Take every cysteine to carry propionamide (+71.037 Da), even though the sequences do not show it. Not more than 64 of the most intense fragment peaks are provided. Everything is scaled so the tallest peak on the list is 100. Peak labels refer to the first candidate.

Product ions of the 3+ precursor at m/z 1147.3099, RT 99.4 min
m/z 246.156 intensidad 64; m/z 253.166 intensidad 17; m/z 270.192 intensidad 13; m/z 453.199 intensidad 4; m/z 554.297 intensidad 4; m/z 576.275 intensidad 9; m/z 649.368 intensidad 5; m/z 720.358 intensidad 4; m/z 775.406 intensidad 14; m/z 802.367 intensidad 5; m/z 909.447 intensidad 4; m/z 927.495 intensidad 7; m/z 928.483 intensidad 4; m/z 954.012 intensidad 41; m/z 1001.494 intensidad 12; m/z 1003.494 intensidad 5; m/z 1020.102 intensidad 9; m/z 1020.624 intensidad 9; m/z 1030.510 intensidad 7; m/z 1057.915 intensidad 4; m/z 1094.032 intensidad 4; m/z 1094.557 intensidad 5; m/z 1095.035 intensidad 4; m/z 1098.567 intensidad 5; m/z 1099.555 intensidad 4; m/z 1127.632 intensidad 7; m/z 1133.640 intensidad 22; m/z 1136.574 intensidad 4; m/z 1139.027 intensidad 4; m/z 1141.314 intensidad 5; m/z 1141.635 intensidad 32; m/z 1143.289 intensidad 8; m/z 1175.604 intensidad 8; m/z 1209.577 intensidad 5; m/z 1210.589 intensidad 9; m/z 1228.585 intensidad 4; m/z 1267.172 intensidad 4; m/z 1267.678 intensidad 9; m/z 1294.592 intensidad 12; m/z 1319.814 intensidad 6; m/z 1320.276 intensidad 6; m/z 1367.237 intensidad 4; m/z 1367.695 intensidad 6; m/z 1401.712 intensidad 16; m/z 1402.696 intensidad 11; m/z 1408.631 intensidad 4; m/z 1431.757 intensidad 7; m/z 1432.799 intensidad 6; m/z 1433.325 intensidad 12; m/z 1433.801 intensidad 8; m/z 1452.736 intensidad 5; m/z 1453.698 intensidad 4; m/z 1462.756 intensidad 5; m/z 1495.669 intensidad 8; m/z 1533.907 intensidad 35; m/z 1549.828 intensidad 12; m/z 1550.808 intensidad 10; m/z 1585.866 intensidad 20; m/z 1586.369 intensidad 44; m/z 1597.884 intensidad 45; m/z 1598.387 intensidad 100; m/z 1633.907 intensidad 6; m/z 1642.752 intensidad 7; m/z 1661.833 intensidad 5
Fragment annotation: 1598.387 b28 2+ isotope | 246.156 y2 | 1597.884 b28 2+ | 1586.369 y28 2+ isotope | 954.012 y16 2+ | 1533.907 b14 | 1141.635 precursor-NH3 3+ | 1585.866 y28 2+ | 253.166 b2-NH3 | 1401.712 y12 | 270.192 b2 | 1020.102 b18 2+ | 576.275 y5 | 1020.624 b9 | 1175.604 y10 | 1319.814 b12 | 802.367 y7 | 1141.314 precursor-H2O 3+ | 1367.237 y24 2+
Candidate sequences:
1. LRPLVQAELSVLVDVLHRPELLFPENTDAR, fairly high
Modifications: none
Formula: C155H255N43O45
Precursor mass error: +2.7 ppm
Share of listed intensity explained: 61%
Cleavages seen: 10 of 29
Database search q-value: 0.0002
Observed mass: 3438.908 Da

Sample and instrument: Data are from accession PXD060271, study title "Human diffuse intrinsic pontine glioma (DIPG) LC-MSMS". Organism of origin: Homo sapiens. Protease: trypsin. The instrument in this experiment was Q Exactive HF; ions were fragmented by HCD.